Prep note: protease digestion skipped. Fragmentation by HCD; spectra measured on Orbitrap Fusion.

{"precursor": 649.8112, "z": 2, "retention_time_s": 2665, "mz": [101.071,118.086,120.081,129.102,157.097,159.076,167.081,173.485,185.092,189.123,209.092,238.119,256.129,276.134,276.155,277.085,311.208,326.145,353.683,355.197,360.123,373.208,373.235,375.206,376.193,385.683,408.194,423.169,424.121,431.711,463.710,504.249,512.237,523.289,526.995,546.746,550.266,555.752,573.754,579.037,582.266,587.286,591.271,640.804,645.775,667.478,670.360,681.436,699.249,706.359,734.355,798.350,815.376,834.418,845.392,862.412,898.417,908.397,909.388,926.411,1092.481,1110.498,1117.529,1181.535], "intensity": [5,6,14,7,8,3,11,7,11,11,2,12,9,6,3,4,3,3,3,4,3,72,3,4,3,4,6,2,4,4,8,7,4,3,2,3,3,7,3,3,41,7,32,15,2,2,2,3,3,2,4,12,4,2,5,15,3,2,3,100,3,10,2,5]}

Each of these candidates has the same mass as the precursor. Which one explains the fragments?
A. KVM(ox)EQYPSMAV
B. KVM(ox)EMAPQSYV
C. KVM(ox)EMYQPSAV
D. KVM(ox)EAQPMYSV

KVM(ox)EMYQPSAV, candidate C. b and y ions matched: 8 for A, 5 for B, 14 for C and 5 for D.

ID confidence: 99%
Fragment ions: 101.071: immonium Q, 118.086: y1, 157.097: internal-PS-28, 159.076: internal-SA, 167.081: internal-PS-18, 185.092: internal-PS, 189.123: y2, 238.119: internal-PSA-18, 256.129: internal-PSA, 276.155: y3, 277.085: internal-M(ox)E, 311.208: b3-64, 355.197: y4-18, 373.208: y4, 375.206: b3, 423.169: internal-MYQ, 463.710: b7^2+, 504.249: b4, 512.237: b8^2+, 546.746: b9-18^2+, 555.752: b9^2+, 582.266: b10-18^2+, 591.271: b10^2+, 640.804: parent-18^2+, 734.355: b6-64, 798.350: b6, 862.412: b7-64, 898.417: a7, 908.397: b7-18, 909.388: b7-17, 926.411: b7, 1092.481: b9-18, 1110.498: b9, 1117.529: b10-64, 1181.535: b10